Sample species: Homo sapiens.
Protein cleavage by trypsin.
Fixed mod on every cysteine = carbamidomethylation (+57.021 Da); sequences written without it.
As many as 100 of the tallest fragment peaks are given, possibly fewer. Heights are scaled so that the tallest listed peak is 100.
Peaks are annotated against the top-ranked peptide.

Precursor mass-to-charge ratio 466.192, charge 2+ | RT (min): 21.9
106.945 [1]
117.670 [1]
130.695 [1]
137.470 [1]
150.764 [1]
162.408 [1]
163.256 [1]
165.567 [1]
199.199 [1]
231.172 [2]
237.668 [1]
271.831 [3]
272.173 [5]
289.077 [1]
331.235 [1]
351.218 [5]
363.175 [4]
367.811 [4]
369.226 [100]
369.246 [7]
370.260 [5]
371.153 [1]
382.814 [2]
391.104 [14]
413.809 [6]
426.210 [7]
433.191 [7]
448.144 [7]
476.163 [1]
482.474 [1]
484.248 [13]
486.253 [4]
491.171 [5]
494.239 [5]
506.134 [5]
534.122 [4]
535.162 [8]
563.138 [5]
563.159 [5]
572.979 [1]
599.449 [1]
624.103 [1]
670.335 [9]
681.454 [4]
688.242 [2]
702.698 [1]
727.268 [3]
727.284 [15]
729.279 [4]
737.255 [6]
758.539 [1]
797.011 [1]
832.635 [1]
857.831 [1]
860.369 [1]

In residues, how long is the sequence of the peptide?
Residue count: 7.

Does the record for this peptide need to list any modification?
Yes. Modification entry: phosphorylation on Y3.

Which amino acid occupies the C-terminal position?
Arginine, symbol R.

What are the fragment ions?
ion	m/z
y2 +PR	272.173
y3 +P	369.226
y4 +D	484.248
y5 +Y(+79.97)	727.284
b4	563.159
a4	535.162
int. FY(+79.97)	391.104
int. FY(+79.97)D	506.134

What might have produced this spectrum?
1. GFY(+79.97)DPPR, firm, 99%

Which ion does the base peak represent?
That peak, m/z 369.226, is y3: the last 3 residues (PPR), charge 1+.